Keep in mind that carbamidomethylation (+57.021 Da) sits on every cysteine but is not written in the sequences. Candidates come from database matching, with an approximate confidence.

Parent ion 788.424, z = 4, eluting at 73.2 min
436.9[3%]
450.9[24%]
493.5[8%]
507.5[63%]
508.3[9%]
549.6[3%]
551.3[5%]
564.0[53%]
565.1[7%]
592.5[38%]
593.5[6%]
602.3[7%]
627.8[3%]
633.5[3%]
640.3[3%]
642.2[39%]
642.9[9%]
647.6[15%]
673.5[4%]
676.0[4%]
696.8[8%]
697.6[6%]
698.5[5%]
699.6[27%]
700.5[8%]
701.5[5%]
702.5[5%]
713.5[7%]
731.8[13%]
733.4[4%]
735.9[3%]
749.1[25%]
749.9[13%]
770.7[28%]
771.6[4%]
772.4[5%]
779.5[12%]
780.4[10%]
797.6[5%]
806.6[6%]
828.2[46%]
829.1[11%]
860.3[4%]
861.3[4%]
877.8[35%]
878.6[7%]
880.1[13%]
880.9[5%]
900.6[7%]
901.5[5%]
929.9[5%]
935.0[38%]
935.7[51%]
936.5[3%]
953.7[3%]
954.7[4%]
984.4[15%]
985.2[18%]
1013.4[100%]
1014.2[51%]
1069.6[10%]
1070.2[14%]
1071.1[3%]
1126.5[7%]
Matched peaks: 1013.4 y19++ or b9+, 507.5 b9++, 564.0 b10++, 828.2 y15++, 642.2 b12++, 592.5 b11++, 935.0 y17++, 877.8 y16++, 770.7 y14++, 699.6 b13++, 749.1 b14++, 450.9 b8++, 647.6 y12++, 984.4 y18++, 880.1 b16++, 602.3 b5+, 900.6 b8+, 901.5 b8+ 13C, 772.4 b7+
Sequences that fit:
- HLHDVVAQLLGVDVDFVPVTGDVQTLAHR (firm, 99%)
Modified residues: none
Explained intensity: 60%
Bonds covered: 12 of 28
Protein match: DNA-directed DNA polymerase (H641_04017, U1GJV0)
Residues the ladder does not order: H1-V5, V6-A7, P18-R29

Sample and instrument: Species of origin: Cutibacterium granulosum DSM 20700. Cleavage enzyme: trypsin. Mass spectrometer: Orbitrap Fusion Lumos. Fragmentation method: CID. Low-resolution MS/MS; allow 0.5 m/z on fragment masses.